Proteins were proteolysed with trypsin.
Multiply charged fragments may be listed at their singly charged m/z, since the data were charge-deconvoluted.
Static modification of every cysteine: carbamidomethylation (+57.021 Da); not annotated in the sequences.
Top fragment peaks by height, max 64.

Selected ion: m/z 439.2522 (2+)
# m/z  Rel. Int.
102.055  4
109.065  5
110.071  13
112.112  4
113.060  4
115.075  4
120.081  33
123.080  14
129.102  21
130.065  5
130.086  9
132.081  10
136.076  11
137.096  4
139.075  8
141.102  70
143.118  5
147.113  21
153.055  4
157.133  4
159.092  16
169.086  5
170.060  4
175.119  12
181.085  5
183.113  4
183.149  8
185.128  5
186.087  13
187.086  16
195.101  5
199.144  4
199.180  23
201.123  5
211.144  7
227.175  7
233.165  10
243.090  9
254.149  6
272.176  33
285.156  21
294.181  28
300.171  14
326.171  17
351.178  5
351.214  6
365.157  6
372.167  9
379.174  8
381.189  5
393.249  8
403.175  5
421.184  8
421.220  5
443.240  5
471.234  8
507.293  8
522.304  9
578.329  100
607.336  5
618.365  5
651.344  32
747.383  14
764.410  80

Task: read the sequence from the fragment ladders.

Precursor m/z 439.2522, charge 2+, neutral mass 876.490 Da.

The y ions, taken from the C-terminus, build up from water plus a proton (19.018):
y1 147.113: +128.095 = K
y2 294.181: +147.068 = F
y3 393.249: +99.068 = V
y4 507.293: +114.044 = N
y5 578.329: +71.036 = A
y6 764.410: +186.081 = W
From: last y ion; to: whole peptide (MH+); difference: 113.09 = L/I

The match is the peptide LWANVFK. Its calculated mass is 876.486 Da. The mass differences alone cannot distinguish L from I.

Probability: 99%
Annotation: 147.113 -> y1 +K, 294.181 -> y2 +F, 393.249 -> y3 +V, 507.293 -> y4 +N, 254.149 -> y4++, 578.329 -> y5 +A, 764.410 -> y6 +W, 300.171 -> b2 +LW, 129.102 -> y1-H2O, 130.086 -> y1-NH3, 747.383 -> y6-NH3, 272.176 -> a2, 186.087 -> int. AN, 285.156 -> int. ANV, 372.167 -> int. WAN, 471.234 -> int. WANV, 120.081 -> Imm-F, 159.092 -> Imm-W